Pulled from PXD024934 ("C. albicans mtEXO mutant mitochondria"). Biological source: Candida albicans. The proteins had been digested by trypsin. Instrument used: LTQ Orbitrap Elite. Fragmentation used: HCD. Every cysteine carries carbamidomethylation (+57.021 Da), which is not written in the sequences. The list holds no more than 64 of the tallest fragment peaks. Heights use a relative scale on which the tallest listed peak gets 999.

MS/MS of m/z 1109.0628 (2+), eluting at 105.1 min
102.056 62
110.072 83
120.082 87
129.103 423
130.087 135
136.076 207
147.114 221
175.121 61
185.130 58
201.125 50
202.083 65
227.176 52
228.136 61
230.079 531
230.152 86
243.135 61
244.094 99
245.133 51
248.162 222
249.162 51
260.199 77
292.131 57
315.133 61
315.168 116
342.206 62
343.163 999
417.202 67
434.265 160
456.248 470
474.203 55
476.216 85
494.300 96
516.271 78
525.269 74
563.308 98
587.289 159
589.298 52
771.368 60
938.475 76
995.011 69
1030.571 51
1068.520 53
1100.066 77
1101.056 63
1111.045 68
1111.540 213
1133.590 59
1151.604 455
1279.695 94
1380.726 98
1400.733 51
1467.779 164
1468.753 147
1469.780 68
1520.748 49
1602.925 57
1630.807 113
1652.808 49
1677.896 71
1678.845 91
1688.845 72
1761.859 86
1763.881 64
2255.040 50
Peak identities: 343.163: b3+; 230.079: b2+; 456.248: b4+; 1151.604: y10+; 129.103: y1-H2O+; 248.162: y2+; 147.114: y1+; 136.076: immonium Y; 1467.779: y13+; 434.265: y4+; 587.289: b5+; 130.087: y1-NH3+; 315.168: a3+; 563.308: y5+; 1279.695: y11+; 230.152: y2-H2O+; 476.216: PTNY internal; 1100.066: parent-H2O++; 417.202: ESVT internal; 202.083: a2+; 102.056: immonium E; 342.206: DIL internal; 243.135: IE internal; 771.368: b13++; 1133.590: y10-H2O+; 227.176: IL internal; 589.298: PTNYI internal; 245.133: LM internal; 201.125: VT internal
Best hit: NDILMYSTKPTNYIESVTK
Probability: 0.99
PTMs: none; Elemental formula: C98H157N23O33S; Calculated monoisotopic mass: 2216.1035 Da; Matched intensity: 67%; Cleavages seen: 12 of 18; Protein match: NADH dehydrogenase [ubiquinone] 1 alpha subcomplex assembly factor 3 (CAALFM_C206750CA, A0A1D8PHR7); Residues: 70-88; Organism: Candida albicans; Observed mass: 2216.111 Da